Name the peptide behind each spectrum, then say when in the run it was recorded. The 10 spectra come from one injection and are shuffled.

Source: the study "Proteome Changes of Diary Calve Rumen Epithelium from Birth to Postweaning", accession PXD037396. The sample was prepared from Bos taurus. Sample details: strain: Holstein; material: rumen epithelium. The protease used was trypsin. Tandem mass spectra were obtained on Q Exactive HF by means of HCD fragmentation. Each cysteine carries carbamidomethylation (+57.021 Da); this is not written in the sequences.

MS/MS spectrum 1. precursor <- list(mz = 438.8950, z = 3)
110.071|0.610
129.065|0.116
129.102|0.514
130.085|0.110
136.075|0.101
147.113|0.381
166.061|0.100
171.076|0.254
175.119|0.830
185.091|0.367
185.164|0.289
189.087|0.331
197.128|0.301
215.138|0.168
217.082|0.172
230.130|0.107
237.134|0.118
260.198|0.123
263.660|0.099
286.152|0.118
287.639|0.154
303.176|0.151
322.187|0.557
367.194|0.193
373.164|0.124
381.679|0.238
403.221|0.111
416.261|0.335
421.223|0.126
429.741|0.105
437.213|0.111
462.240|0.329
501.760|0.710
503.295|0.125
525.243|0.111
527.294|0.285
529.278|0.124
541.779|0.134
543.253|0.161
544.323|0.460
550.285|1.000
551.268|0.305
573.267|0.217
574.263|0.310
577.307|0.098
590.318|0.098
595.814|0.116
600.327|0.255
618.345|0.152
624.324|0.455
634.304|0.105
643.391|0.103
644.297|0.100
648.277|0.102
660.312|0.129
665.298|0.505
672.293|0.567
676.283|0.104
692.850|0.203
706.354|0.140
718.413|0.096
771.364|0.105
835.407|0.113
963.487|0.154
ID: ERQEEVQLQR - 99%
Peak annotations:
y1+: 175.12
b2+: 286.15
y2+: 303.18
y3+: 416.26
b4-H2O+: 525.24
y4-NH3+: 527.29
b4+: 543.25
y4+: 544.32
y5+: 643.39
a5+: 644.30
b5+: 672.29
b6+: 771.36
Retention time: 11.6 min

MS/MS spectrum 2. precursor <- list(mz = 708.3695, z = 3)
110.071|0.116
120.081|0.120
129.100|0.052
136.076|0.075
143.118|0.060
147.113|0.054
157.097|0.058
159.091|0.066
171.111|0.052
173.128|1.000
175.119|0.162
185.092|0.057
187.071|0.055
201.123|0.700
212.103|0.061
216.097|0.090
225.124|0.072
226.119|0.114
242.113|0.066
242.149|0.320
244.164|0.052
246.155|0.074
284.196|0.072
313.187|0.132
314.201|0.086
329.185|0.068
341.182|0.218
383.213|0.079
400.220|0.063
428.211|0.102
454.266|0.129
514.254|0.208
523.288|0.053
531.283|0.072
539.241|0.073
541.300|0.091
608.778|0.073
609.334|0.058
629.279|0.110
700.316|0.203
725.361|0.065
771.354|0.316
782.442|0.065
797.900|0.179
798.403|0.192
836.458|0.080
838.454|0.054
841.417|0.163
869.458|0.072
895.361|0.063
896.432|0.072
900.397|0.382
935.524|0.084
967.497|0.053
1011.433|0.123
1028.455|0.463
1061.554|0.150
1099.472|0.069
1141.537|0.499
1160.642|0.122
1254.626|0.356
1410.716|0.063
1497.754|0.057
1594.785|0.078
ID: TVIQSPSGVILQEAADMHAR - 99%
Peak annotations:
immonium H: 110.07
int. GV-CO: 129.10
int. GV: 157.10
a2+: 173.13
y1+: 175.12
int. SP: 185.09
int. AD: 187.07
b2+: 201.12
int. QS: 216.10
int. PSG: 242.11
int. IQ: 242.15
y2+: 246.16
int. PSGV: 341.18
y3+: 383.21
int. PSGVI: 454.27
y4+: 514.25
y5+: 629.28
y6+: 700.32
y7+: 771.35
y15++: 797.90
y15++ M+1: 798.40
y16++: 841.42
y17-H2O++: 896.43
y8+: 900.40
y9-NH3+: 1011.43
y9+: 1028.46
y10+: 1141.54
y11+: 1254.63
y13+: 1410.72
y14+: 1497.75
y15+: 1594.79
Retention time: 47.3 min

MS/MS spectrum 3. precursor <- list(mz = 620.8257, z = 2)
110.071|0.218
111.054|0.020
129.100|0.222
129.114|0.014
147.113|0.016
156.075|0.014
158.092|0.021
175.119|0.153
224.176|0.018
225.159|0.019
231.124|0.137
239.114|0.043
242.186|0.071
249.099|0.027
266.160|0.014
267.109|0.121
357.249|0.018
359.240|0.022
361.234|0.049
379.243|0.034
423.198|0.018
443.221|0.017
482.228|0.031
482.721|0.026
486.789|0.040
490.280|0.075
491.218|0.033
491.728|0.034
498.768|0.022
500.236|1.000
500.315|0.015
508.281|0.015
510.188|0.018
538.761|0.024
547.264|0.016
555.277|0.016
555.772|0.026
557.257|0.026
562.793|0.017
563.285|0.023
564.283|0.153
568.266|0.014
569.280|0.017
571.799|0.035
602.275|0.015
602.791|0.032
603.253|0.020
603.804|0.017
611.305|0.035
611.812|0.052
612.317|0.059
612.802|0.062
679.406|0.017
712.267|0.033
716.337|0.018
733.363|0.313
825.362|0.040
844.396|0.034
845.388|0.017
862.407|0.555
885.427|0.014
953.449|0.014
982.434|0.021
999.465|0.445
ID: LKHENEMALR - 99%
Peak annotations:
immonium H: 110.07
immonium R: 129.11
y1-NH3+: 158.09
y1+: 175.12
b2-H2O+: 224.18
b2-NH3+: 225.16
int. HE-CO: 239.11
b2+: 242.19
int. HE-H2O: 249.10
int. KH: 266.16
int. HE: 267.11
y3+: 359.24
b3-H2O+: 361.23
b3+: 379.24
y7-NH3++: 423.20
y4+: 490.28
y8-NH3++: 491.73
y8++: 500.24
b4+: 508.28
y9-H2O++: 555.28
y9-NH3++: 555.77
y9++: 564.28
precursor-NH3++: 612.32
y6-NH3+: 716.34
y6+: 733.36
y7-H2O+: 844.40
y7-NH3+: 845.39
y7+: 862.41
b8+: 953.45
y8-NH3+: 982.43
y8+: 999.47
Retention time: 9.9 min

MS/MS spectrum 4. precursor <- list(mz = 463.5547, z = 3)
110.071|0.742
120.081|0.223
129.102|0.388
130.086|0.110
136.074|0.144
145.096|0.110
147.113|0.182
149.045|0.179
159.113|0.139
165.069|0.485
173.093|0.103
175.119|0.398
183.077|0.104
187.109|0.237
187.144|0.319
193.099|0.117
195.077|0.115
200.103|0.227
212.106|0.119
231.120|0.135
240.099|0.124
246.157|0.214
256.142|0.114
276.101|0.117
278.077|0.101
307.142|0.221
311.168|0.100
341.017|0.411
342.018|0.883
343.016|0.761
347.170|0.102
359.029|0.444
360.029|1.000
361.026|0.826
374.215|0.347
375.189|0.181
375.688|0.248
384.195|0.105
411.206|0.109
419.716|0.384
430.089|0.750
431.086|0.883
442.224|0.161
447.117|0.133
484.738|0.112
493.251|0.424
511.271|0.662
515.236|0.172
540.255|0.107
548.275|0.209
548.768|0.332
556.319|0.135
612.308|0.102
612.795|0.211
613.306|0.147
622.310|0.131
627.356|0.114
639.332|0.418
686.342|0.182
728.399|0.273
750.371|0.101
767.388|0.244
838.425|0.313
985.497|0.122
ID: M[Oxidation]QQFAQQHQAR - 99%
Peak annotations:
immonium H: 110.07
immonium F: 120.08
y1+: 175.12
y2+: 246.16
y4++: 256.14
b2+: 276.10
int. QFA: 347.17
y3+: 374.22
y6-NH3++: 375.69
y6++: 384.20
y7-NH3++: 411.21
y7++: 419.72
precursor-CH4SO+++: 442.22
y8-NH3++: 484.74
y8++: 493.25
y4+: 511.27
y9-NH3++: 548.77
y10-NH3++: 612.80
y5-NH3+: 622.31
y5+: 639.33
y6-NH3+: 750.37
y6+: 767.39
y7+: 838.43
y8+: 985.50
Retention time: 8.1 min

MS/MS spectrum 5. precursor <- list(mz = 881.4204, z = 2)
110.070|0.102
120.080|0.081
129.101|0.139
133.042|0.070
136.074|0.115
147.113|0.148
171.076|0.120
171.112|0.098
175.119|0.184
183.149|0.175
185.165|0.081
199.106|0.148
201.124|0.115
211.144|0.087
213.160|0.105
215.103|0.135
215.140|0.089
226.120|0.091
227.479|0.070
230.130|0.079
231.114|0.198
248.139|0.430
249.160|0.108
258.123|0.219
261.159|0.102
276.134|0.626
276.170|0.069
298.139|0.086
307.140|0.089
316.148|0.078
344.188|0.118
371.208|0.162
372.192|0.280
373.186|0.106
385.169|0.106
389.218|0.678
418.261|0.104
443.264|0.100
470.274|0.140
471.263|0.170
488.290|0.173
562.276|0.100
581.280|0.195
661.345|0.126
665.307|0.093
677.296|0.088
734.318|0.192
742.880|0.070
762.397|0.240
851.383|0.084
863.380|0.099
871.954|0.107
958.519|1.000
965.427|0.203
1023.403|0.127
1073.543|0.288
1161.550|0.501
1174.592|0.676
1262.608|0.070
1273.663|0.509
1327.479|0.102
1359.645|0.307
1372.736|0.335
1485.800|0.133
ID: VDTSPTPVNWNLMCK - 99%
Peak annotations:
y1-H2O+: 129.10
immonium C(cam): 133.04
y1+: 147.11
b2+: 215.10
b3-H2O+: 298.14
y2+: 307.14
b3+: 316.15
b4-H2O+: 385.17
y9++: 581.28
y5+: 665.31
y6+: 851.38
y7+: 965.43
y9+: 1161.55
y10+: 1262.61
y11+: 1359.65
Probable co-eluting peptide: QFIVVTDPVTNEGTLK, charge 2, m/z 880.97; its peaks: b2+ 276.13, b3+ 389.22, y4+ 418.26, y6+ 661.35, y7+ 762.40, y9+ 958.52, y10+ 1073.54, y11+ 1174.59, y12+ 1273.66, y14+ 1485.80
Retention time: 44.4 min

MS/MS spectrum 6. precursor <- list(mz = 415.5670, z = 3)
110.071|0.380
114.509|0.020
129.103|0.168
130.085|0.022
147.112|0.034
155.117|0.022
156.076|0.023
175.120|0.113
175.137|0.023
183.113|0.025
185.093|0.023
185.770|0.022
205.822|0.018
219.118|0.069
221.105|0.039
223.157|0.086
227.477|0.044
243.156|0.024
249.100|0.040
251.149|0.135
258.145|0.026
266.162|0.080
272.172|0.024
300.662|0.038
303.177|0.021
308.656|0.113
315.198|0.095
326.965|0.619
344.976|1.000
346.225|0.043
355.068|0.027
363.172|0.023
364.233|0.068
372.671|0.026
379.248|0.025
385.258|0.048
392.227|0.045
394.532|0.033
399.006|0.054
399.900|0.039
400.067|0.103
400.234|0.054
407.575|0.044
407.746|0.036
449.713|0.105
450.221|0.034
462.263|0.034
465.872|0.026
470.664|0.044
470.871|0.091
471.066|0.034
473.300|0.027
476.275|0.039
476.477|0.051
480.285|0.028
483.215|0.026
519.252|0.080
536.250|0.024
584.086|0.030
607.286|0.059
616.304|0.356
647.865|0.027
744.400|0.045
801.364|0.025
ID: HLLHKPSEQR - 99%
Peak annotations:
immonium H: 110.07
y1+: 175.12
a2+: 223.16
b2+: 251.15
y2+: 303.18
y5++: 308.66
b5++: 315.20
b3-H2O+: 346.23
b3+: 364.23
int. LHK: 379.25
y4+: 519.25
y5+: 616.30
y6+: 744.40
Retention time: 7.3 min

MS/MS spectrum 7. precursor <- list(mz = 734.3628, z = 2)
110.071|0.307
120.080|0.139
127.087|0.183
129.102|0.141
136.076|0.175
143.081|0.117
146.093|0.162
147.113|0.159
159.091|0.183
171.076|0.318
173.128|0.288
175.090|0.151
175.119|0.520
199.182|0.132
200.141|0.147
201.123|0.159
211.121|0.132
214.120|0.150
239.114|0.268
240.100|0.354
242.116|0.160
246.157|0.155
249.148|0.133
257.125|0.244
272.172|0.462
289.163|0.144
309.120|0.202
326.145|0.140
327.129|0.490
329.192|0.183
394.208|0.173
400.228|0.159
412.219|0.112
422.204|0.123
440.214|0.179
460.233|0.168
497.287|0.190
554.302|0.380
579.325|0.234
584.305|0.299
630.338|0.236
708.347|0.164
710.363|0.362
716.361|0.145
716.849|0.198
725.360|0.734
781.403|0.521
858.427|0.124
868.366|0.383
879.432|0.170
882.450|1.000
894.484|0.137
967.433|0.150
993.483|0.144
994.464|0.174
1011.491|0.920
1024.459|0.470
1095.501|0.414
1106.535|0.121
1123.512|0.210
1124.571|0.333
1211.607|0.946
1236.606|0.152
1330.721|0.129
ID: QQSLETAMSFVAR - 99%
Peak annotations:
immonium F: 120.08
int. SL-CO: 173.13
y1+: 175.12
int. SL: 201.12
b2-H2O+: 239.11
b2-NH3+: 240.10
y2+: 246.16
b2+: 257.13
b3-H2O+: 326.15
b3-NH3+: 327.13
b4-NH3+: 440.21
y5+: 579.33
y6+: 710.36
precursor-H2O++: 725.36
y7+: 781.40
y8+: 882.45
y9-H2O+: 993.48
y9-NH3+: 994.46
y9+: 1011.49
b10+: 1123.51
y10+: 1124.57
y11+: 1211.61
Retention time: 45.5 min

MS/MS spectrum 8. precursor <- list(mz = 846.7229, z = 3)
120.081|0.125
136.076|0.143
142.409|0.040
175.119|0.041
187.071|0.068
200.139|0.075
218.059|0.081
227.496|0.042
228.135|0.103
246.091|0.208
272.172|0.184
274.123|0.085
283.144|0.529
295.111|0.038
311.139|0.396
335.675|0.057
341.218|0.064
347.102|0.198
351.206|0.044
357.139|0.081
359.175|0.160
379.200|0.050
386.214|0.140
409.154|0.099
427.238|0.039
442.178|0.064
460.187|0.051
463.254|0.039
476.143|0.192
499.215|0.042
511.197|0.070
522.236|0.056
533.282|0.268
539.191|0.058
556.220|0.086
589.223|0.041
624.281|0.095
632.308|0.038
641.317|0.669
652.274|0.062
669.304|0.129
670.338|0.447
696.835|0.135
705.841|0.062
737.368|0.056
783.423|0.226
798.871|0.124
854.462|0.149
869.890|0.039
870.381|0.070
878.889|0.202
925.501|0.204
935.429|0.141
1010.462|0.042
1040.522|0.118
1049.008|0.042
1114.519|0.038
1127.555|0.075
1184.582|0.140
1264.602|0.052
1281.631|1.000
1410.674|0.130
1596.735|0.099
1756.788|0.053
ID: FYMNLLCGEEPGSDAALHFNPR - 99%
Peak annotations:
immonium F: 120.08
immonium Y: 136.08
y1+: 175.12
int. GE: 187.07
int. NL-CO: 200.14
int. CG: 218.06
int. NL: 228.14
int. MN: 246.09
y2+: 272.17
int. LC: 274.12
a2+: 283.14
int. YM: 295.11
b2+: 311.14
y5++: 335.68
int. NLL: 341.22
int. CGE: 347.10
int. PGSD: 357.14
int. MNL: 359.18
y3+: 386.21
int. YMN: 409.15
b3+: 442.18
int. LCGE: 460.19
y8++: 463.25
int. CGEE: 476.14
int. PGSDAA: 499.22
int. YMNL: 522.24
y4+: 533.28
b4-NH3+: 539.19
b4+: 556.22
y12-H2O++: 632.31
y12++: 641.32
b5-NH3+: 652.27
b5+: 669.30
y5+: 670.34
y13-H2O++: 696.84
y13++: 705.84
y6+: 783.42
y15++: 798.87
y7+: 854.46
y16-H2O++: 869.89
y16-NH3++: 870.38
y16++: 878.89
y8+: 925.50
y17++: 935.43
y9+: 1040.52
y20++: 1114.52
y10+: 1127.56
y11+: 1184.58
y12-NH3+: 1264.60
y12+: 1281.63
y13+: 1410.67
y15+: 1596.74
y16+: 1756.79
Retention time: 52.2 min

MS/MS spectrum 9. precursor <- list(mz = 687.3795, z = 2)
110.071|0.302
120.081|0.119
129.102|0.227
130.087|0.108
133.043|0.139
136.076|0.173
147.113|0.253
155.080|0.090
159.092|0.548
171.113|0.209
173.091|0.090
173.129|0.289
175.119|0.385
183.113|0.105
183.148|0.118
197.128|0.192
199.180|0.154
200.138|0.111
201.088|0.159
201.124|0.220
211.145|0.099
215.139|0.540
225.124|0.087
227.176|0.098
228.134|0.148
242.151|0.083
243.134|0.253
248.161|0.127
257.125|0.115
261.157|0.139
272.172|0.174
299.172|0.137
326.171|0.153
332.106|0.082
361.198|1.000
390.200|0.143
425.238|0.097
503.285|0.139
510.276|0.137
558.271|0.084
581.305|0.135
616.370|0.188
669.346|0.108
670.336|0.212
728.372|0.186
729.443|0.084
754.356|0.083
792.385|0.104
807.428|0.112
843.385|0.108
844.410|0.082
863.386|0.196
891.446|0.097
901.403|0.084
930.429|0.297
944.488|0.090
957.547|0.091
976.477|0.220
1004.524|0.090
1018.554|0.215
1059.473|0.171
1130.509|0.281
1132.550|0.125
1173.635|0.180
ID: VTSEDLILIENK - 99%
Peak annotations:
y1-H2O+: 129.10
y1-NH3+: 130.09
y1+: 147.11
a2+: 173.13
b2-H2O+: 183.11
b2+: 201.12
y2+: 261.16
y3+: 390.20
y4+: 503.29
y5+: 616.37
y6+: 729.44
y8+: 957.55
y10+: 1173.64
Retention time: 40.3 min

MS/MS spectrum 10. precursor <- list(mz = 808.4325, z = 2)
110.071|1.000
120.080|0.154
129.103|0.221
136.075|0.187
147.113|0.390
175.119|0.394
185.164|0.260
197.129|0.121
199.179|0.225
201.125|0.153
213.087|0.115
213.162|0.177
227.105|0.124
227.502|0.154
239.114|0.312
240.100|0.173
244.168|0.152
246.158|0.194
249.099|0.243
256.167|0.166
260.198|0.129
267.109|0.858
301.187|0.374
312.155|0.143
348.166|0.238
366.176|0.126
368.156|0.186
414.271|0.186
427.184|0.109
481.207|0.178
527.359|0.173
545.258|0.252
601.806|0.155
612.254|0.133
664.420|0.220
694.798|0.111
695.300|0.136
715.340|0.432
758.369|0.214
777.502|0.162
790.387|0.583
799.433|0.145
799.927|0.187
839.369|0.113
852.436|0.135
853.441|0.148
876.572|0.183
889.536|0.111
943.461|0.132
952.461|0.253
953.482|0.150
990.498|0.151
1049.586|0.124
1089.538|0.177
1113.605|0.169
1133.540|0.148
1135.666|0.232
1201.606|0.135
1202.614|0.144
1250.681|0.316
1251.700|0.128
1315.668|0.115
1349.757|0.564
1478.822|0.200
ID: HEVDMQVLHLLGPK - 99%
Peak annotations:
immonium H: 110.07
y1-H2O+: 129.10
y1+: 147.11
int. VL-CO: 185.16
int. VL: 213.16
a2+: 239.11
y2+: 244.17
b2-H2O+: 249.10
b2+: 267.11
y3+: 301.19
b3-H2O+: 348.17
b3+: 366.18
y4+: 414.27
b4+: 481.21
y5+: 527.36
b9++: 545.26
b10++: 601.81
b5+: 612.25
y6+: 664.42
y7+: 777.50
precursor-H2O++: 799.43
precursor-NH3++: 799.93
b7+: 839.37
y8+: 876.57
b8+: 952.46
y10+: 1135.67
b10+: 1202.61
y11+: 1250.68
b11+: 1315.67
y12+: 1349.76
y13+: 1478.82
Retention time: 42.1 min